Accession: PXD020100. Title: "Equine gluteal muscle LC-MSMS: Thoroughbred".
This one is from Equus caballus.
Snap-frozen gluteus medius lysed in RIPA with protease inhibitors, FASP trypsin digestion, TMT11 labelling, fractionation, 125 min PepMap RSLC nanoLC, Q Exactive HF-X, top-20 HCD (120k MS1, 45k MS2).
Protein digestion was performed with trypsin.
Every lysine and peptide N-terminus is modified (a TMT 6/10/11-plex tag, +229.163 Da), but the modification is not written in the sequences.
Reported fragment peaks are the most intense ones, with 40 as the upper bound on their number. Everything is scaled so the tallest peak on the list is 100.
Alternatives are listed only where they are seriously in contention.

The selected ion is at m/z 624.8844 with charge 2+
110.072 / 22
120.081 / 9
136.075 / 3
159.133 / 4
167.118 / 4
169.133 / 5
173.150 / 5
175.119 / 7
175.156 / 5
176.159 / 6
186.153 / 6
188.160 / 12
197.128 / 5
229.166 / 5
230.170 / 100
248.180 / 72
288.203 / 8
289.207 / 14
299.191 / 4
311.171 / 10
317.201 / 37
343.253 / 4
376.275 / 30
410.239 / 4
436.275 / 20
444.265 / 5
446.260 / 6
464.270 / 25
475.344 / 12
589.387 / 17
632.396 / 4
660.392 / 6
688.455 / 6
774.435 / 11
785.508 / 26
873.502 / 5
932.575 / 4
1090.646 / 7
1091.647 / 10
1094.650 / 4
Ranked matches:
1. SFPVNVK: confident
Elemental formula: C53[13C]8H99N11[15N]2O14
Calculated monoisotopic mass: 1247.7644 Da
Precursor mass error: -8.1 ppm
Explained intensity: 65%
Bonds covered: 6 of 6
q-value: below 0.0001
Species: Equus caballus
Assignments: y1 = 376.275; y2 = 475.344; y3 = 589.387; y4 = 688.455; y5 = 785.508; y6 = 932.575; b1 = 317.201; b2 = 464.270; b4 = 660.392; b5 = 774.435; b6 = 873.502; b2-H2O = 446.260; a1 = 289.207; a2 = 436.275; a4 = 632.396; internal PV-CO = 169.133; internal PV = 197.128; internal PVN = 311.171; internal PVNV = 410.239; immonium F = 120.081; whole tag = 230.170